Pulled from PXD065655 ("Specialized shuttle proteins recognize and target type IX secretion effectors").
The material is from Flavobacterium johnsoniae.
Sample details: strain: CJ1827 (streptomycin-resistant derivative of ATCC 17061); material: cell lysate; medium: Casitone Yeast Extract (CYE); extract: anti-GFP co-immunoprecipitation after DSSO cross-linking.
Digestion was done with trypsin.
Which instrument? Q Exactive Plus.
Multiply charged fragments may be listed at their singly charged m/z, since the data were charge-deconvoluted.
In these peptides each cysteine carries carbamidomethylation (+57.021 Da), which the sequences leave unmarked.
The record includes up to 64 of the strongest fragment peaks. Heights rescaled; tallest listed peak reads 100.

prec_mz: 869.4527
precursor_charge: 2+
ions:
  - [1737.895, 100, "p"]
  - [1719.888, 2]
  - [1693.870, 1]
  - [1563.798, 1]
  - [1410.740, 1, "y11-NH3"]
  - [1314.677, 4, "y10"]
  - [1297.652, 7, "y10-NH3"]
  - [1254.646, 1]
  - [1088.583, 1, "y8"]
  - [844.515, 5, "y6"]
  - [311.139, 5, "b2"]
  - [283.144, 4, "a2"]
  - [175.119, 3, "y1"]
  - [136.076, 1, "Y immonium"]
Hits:
#1 FYLPEEDRWITLR - 0.90
Molecular formula: C82H120N20O22
Share of listed intensity explained: 96%
From protein: Large ribosomal subunit protein bL28 (rpmB, A5F9Z1)
Position in protein: 38-50
Species: Flavobacterium johnsoniae
Neutral mass: 1736.891 Da
Order taken from the database: F1-Y2, P4-E5, E6-D7, R8-L12